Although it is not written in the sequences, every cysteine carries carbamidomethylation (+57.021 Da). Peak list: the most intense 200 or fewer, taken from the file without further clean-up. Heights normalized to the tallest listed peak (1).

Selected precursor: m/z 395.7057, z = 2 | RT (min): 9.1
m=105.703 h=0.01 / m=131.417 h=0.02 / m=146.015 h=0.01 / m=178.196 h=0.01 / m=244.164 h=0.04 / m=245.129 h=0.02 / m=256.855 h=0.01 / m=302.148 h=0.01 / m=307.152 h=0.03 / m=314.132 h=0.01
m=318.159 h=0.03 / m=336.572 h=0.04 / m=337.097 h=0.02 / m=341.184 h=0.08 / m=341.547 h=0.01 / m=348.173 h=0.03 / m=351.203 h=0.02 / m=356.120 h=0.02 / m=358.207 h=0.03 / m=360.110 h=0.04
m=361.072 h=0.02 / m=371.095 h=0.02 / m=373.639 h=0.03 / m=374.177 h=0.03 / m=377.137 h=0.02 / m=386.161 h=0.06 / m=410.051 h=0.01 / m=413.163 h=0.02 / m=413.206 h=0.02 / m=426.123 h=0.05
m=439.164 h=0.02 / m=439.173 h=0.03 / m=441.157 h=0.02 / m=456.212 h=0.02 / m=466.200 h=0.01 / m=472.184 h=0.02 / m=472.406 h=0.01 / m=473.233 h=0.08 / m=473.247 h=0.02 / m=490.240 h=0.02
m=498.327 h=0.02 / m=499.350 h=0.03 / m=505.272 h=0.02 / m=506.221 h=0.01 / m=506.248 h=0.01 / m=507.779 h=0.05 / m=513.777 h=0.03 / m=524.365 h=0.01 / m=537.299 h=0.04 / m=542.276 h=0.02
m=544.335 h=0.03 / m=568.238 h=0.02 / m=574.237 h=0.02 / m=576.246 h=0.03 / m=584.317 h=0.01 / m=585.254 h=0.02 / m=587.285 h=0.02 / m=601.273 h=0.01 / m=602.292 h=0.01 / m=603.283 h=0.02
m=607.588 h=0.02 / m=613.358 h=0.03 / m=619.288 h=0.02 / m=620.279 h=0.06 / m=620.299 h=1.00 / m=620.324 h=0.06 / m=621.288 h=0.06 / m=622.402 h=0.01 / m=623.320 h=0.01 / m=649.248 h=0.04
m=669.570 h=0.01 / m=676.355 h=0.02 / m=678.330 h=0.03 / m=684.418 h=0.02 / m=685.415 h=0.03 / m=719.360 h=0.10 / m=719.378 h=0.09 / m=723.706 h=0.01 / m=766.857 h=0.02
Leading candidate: AVFDNPK
Est. probability: 99%
Error: -6.6 ppm
Cleavages seen: 5 of 6
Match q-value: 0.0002
Organism: Caulobacter vibrioides
Neutral mass: 789.397 Da
Stretches of unproven order: P6-K7
Ions assigned:
* 620.299 = y5
* 719.360 = y6
* 341.184 = y3-NH3
* 473.233 = y4
* 244.164 = y2
* 358.207 = y3
* 456.212 = y4-NH3
* 602.292 = y5-H2O

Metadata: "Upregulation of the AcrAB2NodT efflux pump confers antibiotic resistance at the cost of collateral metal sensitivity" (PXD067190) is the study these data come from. Origin (species): Caulobacter vibrioides. Recorded for this sample: material: whole cells (total protein fraction). Protease: trypsin. Mass spectrometer: timsTOF Pro.